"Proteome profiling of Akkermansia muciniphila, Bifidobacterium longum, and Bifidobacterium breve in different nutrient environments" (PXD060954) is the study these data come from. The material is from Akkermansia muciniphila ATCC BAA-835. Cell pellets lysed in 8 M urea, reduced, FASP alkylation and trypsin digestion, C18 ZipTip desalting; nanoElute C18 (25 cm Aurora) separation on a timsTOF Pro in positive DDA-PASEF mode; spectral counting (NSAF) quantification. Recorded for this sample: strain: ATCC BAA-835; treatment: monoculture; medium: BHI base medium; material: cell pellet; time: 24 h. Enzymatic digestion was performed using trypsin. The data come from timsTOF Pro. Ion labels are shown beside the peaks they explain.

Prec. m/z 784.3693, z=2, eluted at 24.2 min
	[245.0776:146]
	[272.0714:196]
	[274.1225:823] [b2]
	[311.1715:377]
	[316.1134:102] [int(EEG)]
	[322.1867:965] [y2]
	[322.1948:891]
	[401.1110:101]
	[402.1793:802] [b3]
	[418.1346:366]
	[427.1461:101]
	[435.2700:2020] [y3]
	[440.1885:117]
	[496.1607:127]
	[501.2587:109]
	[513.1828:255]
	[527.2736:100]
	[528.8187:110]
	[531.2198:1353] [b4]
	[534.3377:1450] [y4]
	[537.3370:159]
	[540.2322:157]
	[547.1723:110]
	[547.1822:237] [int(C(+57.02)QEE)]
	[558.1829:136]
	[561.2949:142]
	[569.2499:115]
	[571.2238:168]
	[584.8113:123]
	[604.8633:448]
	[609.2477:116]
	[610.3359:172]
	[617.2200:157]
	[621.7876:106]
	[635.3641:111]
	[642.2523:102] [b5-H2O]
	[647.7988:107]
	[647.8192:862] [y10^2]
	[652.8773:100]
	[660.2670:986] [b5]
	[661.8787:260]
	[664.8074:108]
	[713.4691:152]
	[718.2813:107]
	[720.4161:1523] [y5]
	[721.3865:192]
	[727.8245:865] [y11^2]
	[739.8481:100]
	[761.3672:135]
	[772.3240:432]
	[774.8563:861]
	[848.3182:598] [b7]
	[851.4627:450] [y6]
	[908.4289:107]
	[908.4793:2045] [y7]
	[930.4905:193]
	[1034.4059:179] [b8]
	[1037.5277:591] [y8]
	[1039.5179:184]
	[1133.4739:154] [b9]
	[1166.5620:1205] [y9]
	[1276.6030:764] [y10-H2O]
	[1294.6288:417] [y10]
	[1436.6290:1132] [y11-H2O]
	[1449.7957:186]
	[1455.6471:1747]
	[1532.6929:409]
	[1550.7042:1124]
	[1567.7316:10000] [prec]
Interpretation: LC(+57.02)QEEGMWVLFR (confidence 50%) / IC(+57.02)QEEGMWVLFR (confidence 50%)
Leucine and isoleucine cannot be told apart here.
Measured neutral mass: 1566.724 Da